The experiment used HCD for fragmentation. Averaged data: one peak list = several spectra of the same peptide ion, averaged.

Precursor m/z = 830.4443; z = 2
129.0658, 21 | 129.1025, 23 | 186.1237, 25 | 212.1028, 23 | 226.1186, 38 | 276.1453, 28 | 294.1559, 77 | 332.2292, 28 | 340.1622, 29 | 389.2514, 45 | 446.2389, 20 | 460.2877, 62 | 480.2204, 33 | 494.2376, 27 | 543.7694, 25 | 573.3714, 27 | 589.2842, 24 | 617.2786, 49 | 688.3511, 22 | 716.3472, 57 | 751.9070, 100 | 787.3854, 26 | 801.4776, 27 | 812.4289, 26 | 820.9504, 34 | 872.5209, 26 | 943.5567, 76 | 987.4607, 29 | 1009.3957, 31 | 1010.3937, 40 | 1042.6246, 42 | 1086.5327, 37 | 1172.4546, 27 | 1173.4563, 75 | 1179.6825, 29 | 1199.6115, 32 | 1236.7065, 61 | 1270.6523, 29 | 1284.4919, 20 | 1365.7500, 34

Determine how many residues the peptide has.
Residue count: 16.

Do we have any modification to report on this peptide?
Yes, report carboxymethylation on K15.

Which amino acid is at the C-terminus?
K (lysine).

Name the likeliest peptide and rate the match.
GVHEGHVAAEVIAGK[Carboxymethyl]K
Match confidence: confident
Lower-ranked matches: none

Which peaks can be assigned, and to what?
294.1559 (b3); 480.2204 (b5); 617.2786 (b6); 716.3472 (b7); 787.3854 (b8); 987.4607 (b10); 494.2376 (b10 2+); 1086.5327 (b11); 543.7694 (b11 2+); 1199.6115 (b12); 1270.6523 (b13); 276.1453 (b3-H2O); 129.1025 (a2); 589.2842 (a6); 688.3511 (a7)

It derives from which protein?
Dihydrolipoyl dehydrogenase (lpdA, P0A9P0), residues 324 to 339.